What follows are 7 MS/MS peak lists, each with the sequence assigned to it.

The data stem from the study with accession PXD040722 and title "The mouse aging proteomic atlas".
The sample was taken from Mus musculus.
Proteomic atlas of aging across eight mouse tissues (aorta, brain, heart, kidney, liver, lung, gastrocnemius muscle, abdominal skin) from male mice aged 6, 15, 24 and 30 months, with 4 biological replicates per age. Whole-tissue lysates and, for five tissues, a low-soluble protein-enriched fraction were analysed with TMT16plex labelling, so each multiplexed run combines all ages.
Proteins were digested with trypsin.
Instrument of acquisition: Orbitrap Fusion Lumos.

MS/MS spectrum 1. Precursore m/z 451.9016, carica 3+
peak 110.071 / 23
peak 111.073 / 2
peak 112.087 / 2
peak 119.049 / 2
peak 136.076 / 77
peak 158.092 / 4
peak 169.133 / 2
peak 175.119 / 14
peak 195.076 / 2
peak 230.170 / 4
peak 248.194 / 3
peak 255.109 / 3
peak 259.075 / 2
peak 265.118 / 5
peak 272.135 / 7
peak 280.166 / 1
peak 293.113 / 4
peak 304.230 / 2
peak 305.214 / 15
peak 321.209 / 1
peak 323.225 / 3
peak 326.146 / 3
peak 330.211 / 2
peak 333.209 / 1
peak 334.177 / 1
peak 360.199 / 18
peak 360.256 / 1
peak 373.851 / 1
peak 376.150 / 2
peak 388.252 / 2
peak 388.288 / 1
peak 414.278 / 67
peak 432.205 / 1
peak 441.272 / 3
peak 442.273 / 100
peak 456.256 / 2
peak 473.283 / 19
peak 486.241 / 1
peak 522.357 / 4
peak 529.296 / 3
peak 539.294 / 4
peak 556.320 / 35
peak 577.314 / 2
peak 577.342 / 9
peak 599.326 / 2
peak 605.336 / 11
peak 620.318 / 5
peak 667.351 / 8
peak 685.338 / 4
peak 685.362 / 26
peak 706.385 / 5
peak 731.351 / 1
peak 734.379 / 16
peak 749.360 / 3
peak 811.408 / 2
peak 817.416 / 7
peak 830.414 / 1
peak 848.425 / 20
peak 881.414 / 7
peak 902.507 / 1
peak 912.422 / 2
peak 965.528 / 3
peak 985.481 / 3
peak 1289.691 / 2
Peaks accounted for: b(1) (442.27) | Imm-Y (136.08) | a(1) (414.28) | y(5)-CH4SO (556.32) | y(6)-CH4SO (685.36) | Imm-H (110.07) | y(7)-CH4SO (848.43) | y(4) (473.28) | y(3) (360.20) | b(3) (734.38) | intact tag (305.21) | y(1) (175.12) | b(2) (605.34) | a(2) (577.34) | b(4) (881.41) | y(2)-NH3 (272.14) | b(4)-CH4SO (817.42) | a(3) (706.39) | internal YE-CO (265.12) | y(5) (620.32) | internal YE (293.11) | y(1)-NH3 (158.09) | y(6) (749.36) | y(4)-NH3 (456.26) | y(7) (912.42) | Imm-R-NH3 (112.09) | b(4)-H2O(2+) (432.21) | y(6)-H2O (731.35)
Matches:
1. (+304.21)-HYEM(+15.99)LANR	0.99
Modified residues: a TMTpro tag on the N-terminus and oxidation on M4
Organism: Mus musculus
Order not fixed by the main ion series: A6-N7

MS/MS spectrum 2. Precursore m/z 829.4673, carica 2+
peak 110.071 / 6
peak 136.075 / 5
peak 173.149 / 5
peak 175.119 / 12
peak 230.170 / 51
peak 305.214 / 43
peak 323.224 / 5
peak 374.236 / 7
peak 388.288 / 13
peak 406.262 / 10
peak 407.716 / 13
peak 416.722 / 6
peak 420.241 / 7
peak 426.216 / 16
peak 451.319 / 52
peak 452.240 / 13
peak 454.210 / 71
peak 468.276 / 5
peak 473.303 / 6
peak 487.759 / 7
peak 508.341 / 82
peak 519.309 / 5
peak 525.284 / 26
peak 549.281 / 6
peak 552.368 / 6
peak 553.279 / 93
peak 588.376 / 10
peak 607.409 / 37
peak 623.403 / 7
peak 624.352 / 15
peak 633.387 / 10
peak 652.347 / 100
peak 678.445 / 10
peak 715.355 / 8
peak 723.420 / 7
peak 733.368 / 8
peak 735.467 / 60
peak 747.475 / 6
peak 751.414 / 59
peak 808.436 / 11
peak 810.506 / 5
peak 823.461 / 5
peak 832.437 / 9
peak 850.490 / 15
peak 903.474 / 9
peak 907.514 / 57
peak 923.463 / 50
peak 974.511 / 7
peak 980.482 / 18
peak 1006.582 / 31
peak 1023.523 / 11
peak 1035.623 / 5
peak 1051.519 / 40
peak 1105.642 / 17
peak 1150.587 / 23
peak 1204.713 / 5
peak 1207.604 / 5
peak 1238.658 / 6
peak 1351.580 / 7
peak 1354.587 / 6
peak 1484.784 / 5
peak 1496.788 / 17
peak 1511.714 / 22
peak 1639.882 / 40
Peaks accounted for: b(3) (652.35) | b(2) (553.28) | y(2) (508.34) | b(1) (454.21) | y(5) (735.47) | b(4) (751.41) | y(7) (907.51) | y(1) (451.32) | b(6) (923.46) | intact tag (305.21) | b(8) (1051.52) | y(3) (607.41) | y(8) (1006.58) | a(2) (525.28) | b(9) (1150.59) | b(7) (980.48) | y(9) (1105.64) | a(1) (426.22) | y(6) (850.49) | a(3) (624.35) | a(8) (1023.52) | b(5) (808.44) | y(4) (678.45) | a(4) (723.42) | y(10) (1204.71) | b(10) (1207.60)
Matches:
1. [+304.2071]-C[+45.9877]VVVGDGAVGK[+304.2071]	0.90

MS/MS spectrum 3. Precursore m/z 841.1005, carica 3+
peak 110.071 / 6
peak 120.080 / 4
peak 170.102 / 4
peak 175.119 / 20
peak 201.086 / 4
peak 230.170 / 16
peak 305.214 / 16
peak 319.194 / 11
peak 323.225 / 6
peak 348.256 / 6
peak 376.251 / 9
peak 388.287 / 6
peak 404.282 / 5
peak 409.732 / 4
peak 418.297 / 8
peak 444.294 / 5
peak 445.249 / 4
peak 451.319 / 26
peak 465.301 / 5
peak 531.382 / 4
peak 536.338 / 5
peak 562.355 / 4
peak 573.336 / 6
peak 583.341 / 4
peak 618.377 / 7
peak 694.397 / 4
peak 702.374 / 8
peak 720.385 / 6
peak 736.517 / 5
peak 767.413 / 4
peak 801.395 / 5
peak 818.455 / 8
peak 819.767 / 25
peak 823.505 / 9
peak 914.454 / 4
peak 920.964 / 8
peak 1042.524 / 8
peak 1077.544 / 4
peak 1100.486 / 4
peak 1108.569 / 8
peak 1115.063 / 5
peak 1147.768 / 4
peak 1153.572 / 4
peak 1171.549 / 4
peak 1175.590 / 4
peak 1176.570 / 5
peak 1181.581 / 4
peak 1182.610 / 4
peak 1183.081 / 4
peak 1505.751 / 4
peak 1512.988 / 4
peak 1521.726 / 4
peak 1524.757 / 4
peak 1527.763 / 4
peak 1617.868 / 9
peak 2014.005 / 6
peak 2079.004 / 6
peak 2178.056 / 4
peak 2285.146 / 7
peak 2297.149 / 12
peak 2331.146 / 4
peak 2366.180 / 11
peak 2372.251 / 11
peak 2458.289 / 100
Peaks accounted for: precursor-CH4SO(3+) (819.77) | y(1) (175.12) | intact tag (305.21) | b(1) (376.25) | y(6) (702.37) | b(5) (818.46) | b(3) (618.38) | b(16)-CH4SO (2014.01) | y(5) (573.34) | a(1) (348.26) | y(4) (444.29) | y(8)-CH4SO (914.45)
Matches:
1. (+304.21)-ALEAEAAGLREQM(+15.99)EEEVVAR	0.90
Modified residues: a TMTpro tag on the N-terminus and oxidation on M13
Organism: Mus musculus
Order not fixed by the main ion series: L2-E3, A4-E5, A6-E14, V17-A19

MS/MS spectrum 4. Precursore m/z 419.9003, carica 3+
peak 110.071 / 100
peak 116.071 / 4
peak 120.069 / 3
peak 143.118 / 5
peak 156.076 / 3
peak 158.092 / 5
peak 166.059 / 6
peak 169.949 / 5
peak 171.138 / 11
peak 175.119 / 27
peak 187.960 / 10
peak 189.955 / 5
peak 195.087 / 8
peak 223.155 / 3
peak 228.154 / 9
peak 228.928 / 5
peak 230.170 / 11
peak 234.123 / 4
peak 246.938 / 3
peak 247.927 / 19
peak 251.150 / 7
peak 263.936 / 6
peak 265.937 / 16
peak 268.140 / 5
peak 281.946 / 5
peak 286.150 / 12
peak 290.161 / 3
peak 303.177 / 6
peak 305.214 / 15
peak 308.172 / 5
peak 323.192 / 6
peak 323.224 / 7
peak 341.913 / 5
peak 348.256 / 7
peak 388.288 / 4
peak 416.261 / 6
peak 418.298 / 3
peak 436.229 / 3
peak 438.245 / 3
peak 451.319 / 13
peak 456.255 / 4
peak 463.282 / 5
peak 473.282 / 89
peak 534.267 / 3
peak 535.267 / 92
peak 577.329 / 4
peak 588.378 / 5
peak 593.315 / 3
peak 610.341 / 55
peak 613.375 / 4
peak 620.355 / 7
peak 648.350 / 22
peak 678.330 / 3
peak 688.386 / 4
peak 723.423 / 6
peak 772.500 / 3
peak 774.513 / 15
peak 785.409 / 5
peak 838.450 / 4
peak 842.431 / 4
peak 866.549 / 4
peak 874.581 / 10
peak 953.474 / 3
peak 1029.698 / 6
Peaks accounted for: Imm-H (110.07) | b(2) (535.27) | y(4) (473.28) | y(5) (610.34) | y(1) (175.12) | b(3) (648.35) | intact tag (305.21) | y(2)-NH3 (286.15) | internal HG (195.09) | a(3) (620.36) | internal LH (251.15) | y(2) (303.18) | y(3) (416.26) | y(6) (723.42) | internal LHG (308.17) | y(1)-NH3 (158.09) | b(4) (785.41) | y(4)-NH3 (456.26) | b(5) (842.43) | y(7) (838.45) | y(5)-NH3 (593.32) | internal LH-CO (223.16) | internal HGIQ (436.23)
Matches:
1. (+304.21)-DDLHGIQR	0.99
Modified residues: a TMTpro tag on the N-terminus
Organism: Mus musculus
Order not fixed by the main ion series: none

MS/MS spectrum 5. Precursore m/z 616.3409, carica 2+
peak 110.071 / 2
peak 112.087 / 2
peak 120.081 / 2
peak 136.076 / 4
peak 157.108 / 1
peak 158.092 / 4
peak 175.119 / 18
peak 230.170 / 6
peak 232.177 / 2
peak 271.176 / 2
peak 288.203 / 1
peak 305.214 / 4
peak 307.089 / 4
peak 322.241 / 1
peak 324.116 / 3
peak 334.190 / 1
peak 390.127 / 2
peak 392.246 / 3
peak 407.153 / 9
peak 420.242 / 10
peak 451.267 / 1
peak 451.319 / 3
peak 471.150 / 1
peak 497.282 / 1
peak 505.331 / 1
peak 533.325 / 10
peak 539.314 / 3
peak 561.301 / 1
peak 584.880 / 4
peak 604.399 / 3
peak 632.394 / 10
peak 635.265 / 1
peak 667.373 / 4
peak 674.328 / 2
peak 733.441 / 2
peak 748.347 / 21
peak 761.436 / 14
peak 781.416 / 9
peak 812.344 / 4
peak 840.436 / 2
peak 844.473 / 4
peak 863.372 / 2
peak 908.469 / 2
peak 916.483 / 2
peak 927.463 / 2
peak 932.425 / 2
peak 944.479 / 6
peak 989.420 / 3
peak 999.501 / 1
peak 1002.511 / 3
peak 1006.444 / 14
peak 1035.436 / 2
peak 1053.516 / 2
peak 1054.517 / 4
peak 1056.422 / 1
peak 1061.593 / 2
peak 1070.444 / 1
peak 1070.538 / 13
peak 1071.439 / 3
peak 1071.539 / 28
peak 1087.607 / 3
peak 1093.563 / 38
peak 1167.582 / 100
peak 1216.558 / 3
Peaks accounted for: y(1) (175.12) | b(4) (781.42) | b(5) (944.48) | y(1)-NH3 (158.09) | Imm-Y (136.08) | intact tag (305.21) | b(3) (667.37) | b(1) (392.25) | b(2) (539.31) | Imm-R-NH3 (112.09) | a(5) (916.48) | y(6) (840.44) | Imm-F (120.08) | y(2)-NH3 (271.18) | y(2) (288.20) | y(3) (451.27) | y(1)-H2O (157.11)
Matches:
1. (+304.21)-SFQNYIR	0.90
Modified residues: a TMTpro tag on the N-terminus
Organism: Mus musculus
Order not fixed by the main ion series: none

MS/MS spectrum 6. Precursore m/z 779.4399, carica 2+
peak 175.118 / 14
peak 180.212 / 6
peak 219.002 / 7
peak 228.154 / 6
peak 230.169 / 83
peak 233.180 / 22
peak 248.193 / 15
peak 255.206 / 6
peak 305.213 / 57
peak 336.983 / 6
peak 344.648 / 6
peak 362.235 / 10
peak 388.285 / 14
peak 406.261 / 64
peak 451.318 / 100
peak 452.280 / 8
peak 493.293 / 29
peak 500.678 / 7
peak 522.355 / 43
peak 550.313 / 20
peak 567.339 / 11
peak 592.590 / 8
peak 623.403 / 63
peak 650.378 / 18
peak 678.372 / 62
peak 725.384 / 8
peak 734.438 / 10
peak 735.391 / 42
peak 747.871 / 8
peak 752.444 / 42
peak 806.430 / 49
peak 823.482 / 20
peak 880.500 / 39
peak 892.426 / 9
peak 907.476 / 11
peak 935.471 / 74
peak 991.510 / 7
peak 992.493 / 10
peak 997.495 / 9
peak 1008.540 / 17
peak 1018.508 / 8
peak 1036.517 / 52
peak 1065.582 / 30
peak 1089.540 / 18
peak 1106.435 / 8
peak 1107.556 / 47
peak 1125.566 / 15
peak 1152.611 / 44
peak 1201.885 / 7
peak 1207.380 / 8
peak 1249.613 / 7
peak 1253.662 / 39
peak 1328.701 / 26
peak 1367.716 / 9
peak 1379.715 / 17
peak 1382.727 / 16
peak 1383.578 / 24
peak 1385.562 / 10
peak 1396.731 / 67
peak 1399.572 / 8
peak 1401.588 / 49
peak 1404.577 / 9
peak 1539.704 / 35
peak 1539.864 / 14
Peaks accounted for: y(1) (451.32) | b(7) (935.47) | b(1) (406.26) | y(3) (623.40) | b(4) (678.37) | intact tag (305.21) | b(8) (1036.52) | b(6) (806.43) | b(9) (1107.56) | y(9) (1152.61) | y(2) (522.36) | y(4) (752.44) | b(5) (735.39) | y(6) (880.50) | y(8) (1065.58) | b(2) (493.29) | y(5) (823.48) | b(3) (550.31) | a(4) (650.38) | b(9)-H2O (1089.54) | a(7) (907.48) | y(4)-H2O (734.44) | b(8)-H2O (1018.51)
Matches:
1. (+304.21)-TSGQGAETAK(+304.21)	0.99
Modified residues: a TMTpro tag on the N-terminus and a TMTpro tag on K10
Organism: Mus musculus
Order not fixed by the main ion series: none

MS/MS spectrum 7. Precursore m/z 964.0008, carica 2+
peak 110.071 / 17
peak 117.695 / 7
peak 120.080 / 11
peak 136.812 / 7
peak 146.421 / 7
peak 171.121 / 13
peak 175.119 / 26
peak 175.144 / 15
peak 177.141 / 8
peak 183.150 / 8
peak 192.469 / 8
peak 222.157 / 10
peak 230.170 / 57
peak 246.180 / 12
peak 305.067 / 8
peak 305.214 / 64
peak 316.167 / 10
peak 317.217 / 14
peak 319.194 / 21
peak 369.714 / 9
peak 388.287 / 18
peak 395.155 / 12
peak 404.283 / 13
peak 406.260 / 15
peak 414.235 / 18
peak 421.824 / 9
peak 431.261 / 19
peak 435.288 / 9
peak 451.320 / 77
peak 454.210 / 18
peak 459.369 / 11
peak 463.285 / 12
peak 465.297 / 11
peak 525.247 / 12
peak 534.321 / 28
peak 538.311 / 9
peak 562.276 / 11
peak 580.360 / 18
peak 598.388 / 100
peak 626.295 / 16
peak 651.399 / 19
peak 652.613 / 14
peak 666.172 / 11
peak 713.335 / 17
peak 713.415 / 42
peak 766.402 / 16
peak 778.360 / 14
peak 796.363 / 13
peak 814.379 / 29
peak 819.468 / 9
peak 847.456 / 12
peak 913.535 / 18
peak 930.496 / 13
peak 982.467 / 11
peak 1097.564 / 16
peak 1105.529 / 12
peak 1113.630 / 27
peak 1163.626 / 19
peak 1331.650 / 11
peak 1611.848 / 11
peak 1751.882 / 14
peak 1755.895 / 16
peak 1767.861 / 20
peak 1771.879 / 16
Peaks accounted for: y(1) (451.32) | intact tag (305.21) | b(5) (814.38) | y(7) (1113.63) | y(3) (651.40) | y(2) (580.36) | b(1) (454.21) | b(4) (713.34) | b(3) (626.30) | b(5)-H2O (796.36) | b(2) (525.25) | b(7) (982.47) | Imm-F (120.08) | internal PAF (316.17)
Matches:
1. [+304.2071]-C[+45.9877]ATSTPAFFAEK[+304.2071]	0.90
Organism: Mus musculus